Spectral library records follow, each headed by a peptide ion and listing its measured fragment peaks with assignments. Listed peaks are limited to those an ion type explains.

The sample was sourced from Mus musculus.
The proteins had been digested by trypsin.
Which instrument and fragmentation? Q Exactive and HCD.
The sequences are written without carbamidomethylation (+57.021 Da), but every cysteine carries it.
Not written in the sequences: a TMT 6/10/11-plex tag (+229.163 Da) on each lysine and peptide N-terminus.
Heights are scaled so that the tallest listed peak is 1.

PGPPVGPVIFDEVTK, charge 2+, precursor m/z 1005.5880
102.0556=0.022 [Imm-E]
120.0811=0.092 [Imm-F]
230.1705=1.000 [tag ion]
254.1500=0.027 [PVG internal]
356.2500=0.068 [a2+]
376.2761=0.225 [y1+]
384.2446=0.260 [b2+]
477.3242=0.177 [y2+]
481.2994=0.055 [b3+]
547.3252=0.013 [PPVGPV internal]
576.3924=0.102 [y3+]
649.4241=0.206 [a5+]
677.4197=0.130 [b5+]
687.4243=0.034 [y4-H2O+]
705.4360=0.142 [y4+]
734.4390=0.080 [b6+]
813.9677=0.023 [y13++]
814.4756=0.042 [y13++ 13C]
820.4587=0.029 [y5+]
902.5704=0.023 [a8+]
930.5640=0.049 [b8+]
967.5301=0.056 [y6+]
1043.6472=0.029 [b9+]
1276.7349=0.025 [y9+]
1277.7345=0.029 [y9+ 13C]
1305.7439=0.035 [b11+]
1306.7483=0.047 [b11+ 13C]
1333.7611=0.042 [y10+]
1434.7955=0.025 [b12+]
How sure: 99%

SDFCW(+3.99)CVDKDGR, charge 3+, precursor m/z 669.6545
112.0873=0.061 [Imm-R-NH3]
120.0812=0.091 [Imm-F]
133.0432=0.089 [Imm-C(cam)]
157.1084=0.029 [y1-H2O+]
158.0925=0.122 [y1-NH3+]
175.1192=0.144 [y1+]
215.1143=0.057 [y2-NH3+]
230.1704=1.000 [tag ion]
232.1406=0.854 [y2+]
289.2070=0.037 [a1+]
317.2025=0.047 [b1+]
352.7170=0.083 [y4++]
432.2298=0.390 [b2+]
551.3033=0.035 [a3+]
579.2971=0.111 [b3+]
588.3200=0.030 [DKD internal]
704.4274=0.043 [y4+]
711.3317=0.036 [a4+]
739.3280=0.060 [b4+]
788.3622=0.035 [y10++]
802.4290=0.031 [y5-NH3+]
888.4110=0.053 [b10++]
929.4026=0.045 [b5+]
1089.4333=0.023 [b6+]
1303.5217=0.032 [b8+]
1304.5262=0.041 [b8+ 13C]
How sure: 90%

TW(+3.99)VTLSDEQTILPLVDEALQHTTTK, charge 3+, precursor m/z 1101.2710
101.0716=0.052 [Imm-Q]
110.0718=0.409 [Imm-H]
183.1492=0.370 [LP-CO internal]
187.1446=0.069 [TL-CO internal]
203.0667=0.110 [SD internal]
211.1445=0.517 [LP internal]
212.1034=0.305 [QT-H2O internal]
215.1395=0.118 [TL internal]
221.1032=0.117 [HT-H2O internal]
230.1139=0.066 [QT internal]
230.1598=0.061 [y2-H2O++]
230.1704=1.000 [tag ion]
239.1140=0.111 [HT internal]
240.0984=0.156 [EQ-H2O internal]
245.0775=0.290 [DE internal]
258.1089=0.071 [EQ internal]
303.2235=0.061 [a1+]
310.2130=0.177 [PLV internal]
316.1145=0.182 [DEA internal]
331.2176=0.156 [b1+]
332.1087=0.141 [SDE internal]
373.1358=0.048 [DEQ internal]
376.2759=0.808 [y1+]
399.7374=0.230 [y5-H2O++]
408.7436=0.222 [y5++]
417.1987=0.071 [TLSD internal]
425.2394=0.343 [PLVD internal]
445.1920=0.065 [LSDE internal]
460.1678=0.047 [SDEQ internal]
477.3246=0.458 [y2+]
503.2820=0.050 [b2-H2O+]
521.2919=0.493 [b2+]
554.2820=0.126 [PLVDE internal]
578.3718=0.751 [y3+]
592.3663=0.194 [a3+]
620.3615=0.710 [b3+]
625.3196=0.146 [PLVDEA internal]
679.4198=0.867 [y4+]
703.3960=0.167 [b4-H2O+]
721.4077=0.518 [b4+]
798.4658=0.154 [y5-H2O+]
816.4788=0.853 [y5+]
834.4939=0.500 [b5+]
841.4684=0.059 [y13++]
889.0032=0.061 [y14-H2O++]
921.5242=0.347 [b6+]
926.5212=0.130 [y6-H2O+]
927.5165=0.293 [y6-NH3+]
944.5381=0.281 [y6+]
1036.5500=0.447 [b7+]
1057.6184=0.197 [y7+]
1128.6516=0.118 [y8+]
1165.5941=0.368 [b8+]
1257.7004=0.056 [y9+]
1293.6531=0.155 [b9+]
1372.7263=0.066 [y10+]
1376.6938=0.228 [b10-H2O+]
1394.7009=0.109 [b10+]
1681.9232=0.139 [y13+]
How sure: 90%